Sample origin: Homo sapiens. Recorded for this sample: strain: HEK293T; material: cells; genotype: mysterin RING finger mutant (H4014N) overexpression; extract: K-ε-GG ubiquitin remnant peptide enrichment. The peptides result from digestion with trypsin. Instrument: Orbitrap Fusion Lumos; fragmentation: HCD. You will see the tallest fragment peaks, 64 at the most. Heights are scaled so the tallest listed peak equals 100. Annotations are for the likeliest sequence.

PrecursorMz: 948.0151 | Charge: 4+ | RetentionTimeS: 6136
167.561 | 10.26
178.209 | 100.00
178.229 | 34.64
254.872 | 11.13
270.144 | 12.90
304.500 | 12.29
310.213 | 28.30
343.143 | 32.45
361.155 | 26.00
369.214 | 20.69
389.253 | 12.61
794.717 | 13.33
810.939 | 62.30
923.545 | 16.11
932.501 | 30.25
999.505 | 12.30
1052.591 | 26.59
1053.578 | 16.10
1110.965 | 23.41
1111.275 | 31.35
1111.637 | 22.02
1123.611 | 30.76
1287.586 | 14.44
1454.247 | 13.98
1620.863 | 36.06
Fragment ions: 389.253 is y3, 923.545 is y8, 1052.591 is y9, 1123.611 is y10, 1620.863 is y15, 810.939 is y15^2, 932.501 is y18^2, 1454.247 is y26^2, 361.155 is b3, 343.143 is b3-H2O, 310.213 is PVL internal
Suggested sequence: LSC(cam)VPVLIFANK(gg)QDLLTAAPASEIAEGLNLHTIR
How sure: low
Measured neutral mass: 3788.031 Da